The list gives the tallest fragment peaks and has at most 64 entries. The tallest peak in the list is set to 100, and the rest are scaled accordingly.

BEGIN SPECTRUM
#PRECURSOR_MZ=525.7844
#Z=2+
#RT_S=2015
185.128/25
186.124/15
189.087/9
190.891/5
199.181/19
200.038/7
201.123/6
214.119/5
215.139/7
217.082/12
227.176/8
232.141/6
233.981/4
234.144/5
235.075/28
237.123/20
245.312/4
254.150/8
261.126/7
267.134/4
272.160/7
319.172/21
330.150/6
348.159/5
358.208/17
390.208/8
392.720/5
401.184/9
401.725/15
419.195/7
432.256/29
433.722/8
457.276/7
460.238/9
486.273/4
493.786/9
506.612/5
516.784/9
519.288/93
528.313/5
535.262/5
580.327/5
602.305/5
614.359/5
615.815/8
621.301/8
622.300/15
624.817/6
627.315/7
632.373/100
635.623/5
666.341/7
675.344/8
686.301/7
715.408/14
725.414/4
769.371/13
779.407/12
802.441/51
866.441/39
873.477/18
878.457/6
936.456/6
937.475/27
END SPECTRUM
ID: LASM[Oxidation]LSLSGR - 99%
Theoretical neutral mass: 1049.5539 Da | Precursor mass error: +0.3 ppm | Intensity explained: 69% | Organism: Chlorobaculum tepidum | Measured neutral mass: 1049.554 Da
Peak labels: b(2) (185.128); LS internal (201.123); y(2) (232.141); SM[Oxidation] internal (235.075); b(3)-H2O (254.150); M[Oxidation]L internal (261.126); b(3) (272.160); y(3) (319.172); SM[Oxidation]L-H2O internal (330.150); SM[Oxidation]L internal (348.159); y(7)-CH4SO 2+ (358.208); y(7) 2+ (390.208); b(4)-H2O (401.184); y(8)-CH4SO 2+ (401.725); b(4) (419.195); y(4) (432.256); y(8) 2+ (433.722); y(9)-H2O 2+ (460.238); p-CH4SO 2+ (493.786); p-H2O 2+ (516.784); y(5) (519.288); y(6)-H2O (614.359); y(6) (632.373); y(7)-CH4SO (715.408); y(7) (779.407); y(8)-CH4SO (802.441); y(8) (866.441); y(9)-CH4SO (873.477); y(9) (937.475)

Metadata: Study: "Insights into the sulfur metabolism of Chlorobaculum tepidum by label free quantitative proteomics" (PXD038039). Species: Chlorobaculum tepidum TLS. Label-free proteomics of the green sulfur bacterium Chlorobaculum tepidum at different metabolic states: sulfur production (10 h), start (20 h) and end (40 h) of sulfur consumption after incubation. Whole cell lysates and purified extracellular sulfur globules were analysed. Conditions of this sample: material: extracellular sulfur globules; time: 20 hours post incubation. The peptides result from digestion with trypsin. How were the ions fragmented? By HCD.